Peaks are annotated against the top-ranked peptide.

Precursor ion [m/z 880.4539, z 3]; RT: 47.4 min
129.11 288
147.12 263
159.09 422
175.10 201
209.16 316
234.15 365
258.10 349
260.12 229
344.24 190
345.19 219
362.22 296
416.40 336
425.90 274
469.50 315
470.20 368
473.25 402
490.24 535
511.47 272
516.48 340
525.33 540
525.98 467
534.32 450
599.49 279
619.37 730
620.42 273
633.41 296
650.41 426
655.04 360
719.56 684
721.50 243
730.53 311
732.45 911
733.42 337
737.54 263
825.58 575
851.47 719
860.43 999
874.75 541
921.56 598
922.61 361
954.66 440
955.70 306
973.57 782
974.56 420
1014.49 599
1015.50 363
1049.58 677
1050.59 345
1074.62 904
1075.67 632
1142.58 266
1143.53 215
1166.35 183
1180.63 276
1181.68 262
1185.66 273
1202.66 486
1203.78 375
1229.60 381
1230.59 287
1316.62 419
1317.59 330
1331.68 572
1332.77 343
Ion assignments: 129.11 y1-18; 147.12 y1; 209.16 b2; 234.15 y2; 260.12 b5-18^2+; 344.24 y3-18; 345.19 y3-17; 362.22 y3; 425.90 b8^2+; 490.24 y4; 525.33 b10^2+; 619.37 y5; 620.42 y5 isotope; 633.41 b6-17; 650.41 b6; 655.04 b12^2+; 719.56 b13^2+; 721.50 y12-18^2+; 730.53 y12^2+; 732.45 y6; 733.42 y6 isotope; 737.54 b7; 860.43 y7; 874.75 prec-18^3+; 921.56 b9; 922.61 b9 isotope; 954.66 b17^2+; 973.57 y8; 974.56 y8 isotope; 1049.58 b10; 1050.59 b10 isotope; 1074.62 y9; 1180.63 b11; 1185.66 y10-17; 1202.66 y10; 1331.68 y11; 1332.77 y11 isotope
Best hit: HAKEALSLAQMQEQTLQLEQQSK
ID confidence: 0.99
Lower-ranked matches: none close
Mass error: +0.5 ppm; Explained intensity: 62%; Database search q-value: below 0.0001; Source protein: ATPase family AAA domain-containing protein 3A (Atad3a, Q925I1); Location: 69-91; Precursor neutral mass: 2638.340 Da; Order not fixed by the main ion series: H1-A2, K3-L6

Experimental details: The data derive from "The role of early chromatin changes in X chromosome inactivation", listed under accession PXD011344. The sample was prepared from Mus musculus. Sample details: strain: TX1072 female embryonic stem cell line or derived clone; material: embryonic stem cell nuclear extract; extract: anti-FLAG immunoprecipitation, on-bead digest. Peptides were produced with trypsin as the protease. Data were collected with HCD fragmentation on Orbitrap Fusion. Fragment m/z values are accurate only to about 0.5.